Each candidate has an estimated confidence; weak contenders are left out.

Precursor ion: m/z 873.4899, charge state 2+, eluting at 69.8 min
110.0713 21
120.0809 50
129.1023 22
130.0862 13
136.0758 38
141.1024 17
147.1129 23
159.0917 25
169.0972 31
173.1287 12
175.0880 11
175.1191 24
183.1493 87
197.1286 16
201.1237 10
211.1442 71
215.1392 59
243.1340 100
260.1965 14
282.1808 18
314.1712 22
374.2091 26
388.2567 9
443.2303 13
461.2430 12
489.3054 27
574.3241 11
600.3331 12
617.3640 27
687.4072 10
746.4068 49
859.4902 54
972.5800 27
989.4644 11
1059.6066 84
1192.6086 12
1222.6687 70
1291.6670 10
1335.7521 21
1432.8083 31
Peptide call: IEAPLYSLLEQTQLK (prob. 99%)
Modified residues: none | Chemical formula: C80H132N18O25 | Calculated monoisotopic mass: 1744.9611 Da | Mass error: +2.4 ppm | Share of listed intensity explained: 84% | Protein's organism: Oryctolagus cuniculus | Residues the ladder does not order: I1-E2
Fragment annotation: y1-H2O at 129.1023, y1-NH3 at 130.0862, Y immonium at 136.0758, internal AP-CO at 141.1024, y1 at 147.1129, internal AP at 169.0972, internal SL-CO at 173.1287, internal PL-CO at 183.1493, internal SL at 201.1237, internal PL at 211.1442, a2 at 215.1392, b2 at 243.1340, y2 at 260.1965, internal APL at 282.1808, b3 at 314.1712, internal PLY at 374.2091, y3 at 388.2567, internal PLYS at 461.2430, y4 at 489.3054, internal PLYSL at 574.3241, y5-NH3 at 600.3331, y5 at 617.3640, internal PLYSLL at 687.4072, y6 at 746.4068, y7 at 859.4902, y8 at 972.5800, y9 at 1059.6066, y10 at 1222.6687, y11 at 1335.7521, y12 at 1432.8083

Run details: Biological source: Oryctolagus cuniculus. Experimental condition: material: brain-derived extracellular vesicles. Enzyme used for proteolysis: trypsin. The instrument used was Orbitrap Exploris 240.